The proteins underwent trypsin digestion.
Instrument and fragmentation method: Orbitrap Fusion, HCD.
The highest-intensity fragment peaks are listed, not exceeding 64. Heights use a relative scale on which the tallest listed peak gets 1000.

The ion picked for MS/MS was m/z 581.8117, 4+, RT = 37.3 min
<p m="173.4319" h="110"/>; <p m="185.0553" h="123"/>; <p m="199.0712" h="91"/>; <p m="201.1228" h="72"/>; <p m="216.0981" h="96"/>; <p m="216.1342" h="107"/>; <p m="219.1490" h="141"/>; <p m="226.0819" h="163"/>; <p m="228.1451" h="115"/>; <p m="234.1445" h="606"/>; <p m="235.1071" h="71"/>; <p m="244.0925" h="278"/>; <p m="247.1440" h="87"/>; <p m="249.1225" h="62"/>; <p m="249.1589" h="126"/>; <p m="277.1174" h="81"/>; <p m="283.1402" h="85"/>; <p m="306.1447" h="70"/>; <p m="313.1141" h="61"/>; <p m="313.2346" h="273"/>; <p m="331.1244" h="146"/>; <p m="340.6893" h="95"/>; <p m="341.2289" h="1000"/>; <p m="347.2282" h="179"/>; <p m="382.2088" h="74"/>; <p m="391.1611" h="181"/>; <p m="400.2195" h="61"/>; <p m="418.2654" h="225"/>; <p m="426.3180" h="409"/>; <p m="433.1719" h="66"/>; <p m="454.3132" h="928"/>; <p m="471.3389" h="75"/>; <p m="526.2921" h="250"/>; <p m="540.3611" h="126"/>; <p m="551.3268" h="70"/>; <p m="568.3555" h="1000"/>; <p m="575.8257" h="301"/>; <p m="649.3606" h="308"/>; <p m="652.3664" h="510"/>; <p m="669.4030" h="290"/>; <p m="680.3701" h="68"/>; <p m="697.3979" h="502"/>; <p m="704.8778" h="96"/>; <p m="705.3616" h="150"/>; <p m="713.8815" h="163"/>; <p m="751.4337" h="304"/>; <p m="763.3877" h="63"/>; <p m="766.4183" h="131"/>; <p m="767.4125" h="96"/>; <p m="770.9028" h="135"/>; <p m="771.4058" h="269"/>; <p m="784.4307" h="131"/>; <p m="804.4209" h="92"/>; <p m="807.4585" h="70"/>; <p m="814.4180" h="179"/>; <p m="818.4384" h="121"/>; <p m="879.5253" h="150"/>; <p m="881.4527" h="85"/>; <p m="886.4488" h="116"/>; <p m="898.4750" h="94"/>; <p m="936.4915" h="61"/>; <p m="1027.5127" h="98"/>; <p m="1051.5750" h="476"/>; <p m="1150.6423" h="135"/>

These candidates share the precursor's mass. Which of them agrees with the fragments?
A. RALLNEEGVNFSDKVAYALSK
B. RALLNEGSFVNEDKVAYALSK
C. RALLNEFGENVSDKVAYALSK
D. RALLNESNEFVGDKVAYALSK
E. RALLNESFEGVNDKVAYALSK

Candidate D. b and y ions with a match: 12 for A, 12 for B, 12 for C, 22 for D and 14 for E.

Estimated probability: 99%
Fragment matches: 234.1445 -> y2 | 347.2282 -> y3 | 418.2654 -> y4 | 652.3664 -> y6 | 751.4337 -> y7 | 879.5253 -> y8 | 1051.5750 -> y10 | 526.2921 -> y10++ | 1150.6423 -> y11 | 575.8257 -> y11++ | 649.3606 -> y12++ | 713.8815 -> y13++ | 770.9028 -> y14++ | 814.4180 -> y15++ | 228.1451 -> b2 | 341.2289 -> b3 | 454.3132 -> b4 | 568.3555 -> b5 | 697.3979 -> b6 | 784.4307 -> b7 | 898.4750 -> b8 | 1027.5127 -> b9 | 216.1342 -> y2-H2O | 201.1228 -> y4-NH3++ | 704.8778 -> y13-H2O++ | 705.3616 -> y13-NH3++ | 219.1490 -> b4-NH3++ | 551.3268 -> b5-NH3 | 680.3701 -> b6-NH3 | 340.6893 -> b6-NH3++ | 766.4183 -> b7-H2O | 881.4527 -> b8-NH3 | 313.2346 -> a3 | 426.3180 -> a4 | 540.3611 -> a5 | 669.4030 -> a6 | 216.0981 -> int(NE-CO) | 226.0819 -> int(NE-H2O) | 235.1071 -> int(AY) | 244.0925 -> int(NE) | 247.1440 -> int(FV) | 249.1225 -> int(EF-CO) | 277.1174 -> int(EF) | 306.1447 -> int(AYA) | 313.1141 -> int(NES-H2O) | 331.1244 -> int(NES) | 391.1611 -> int(NEF) | 400.2195 -> int(VGDK)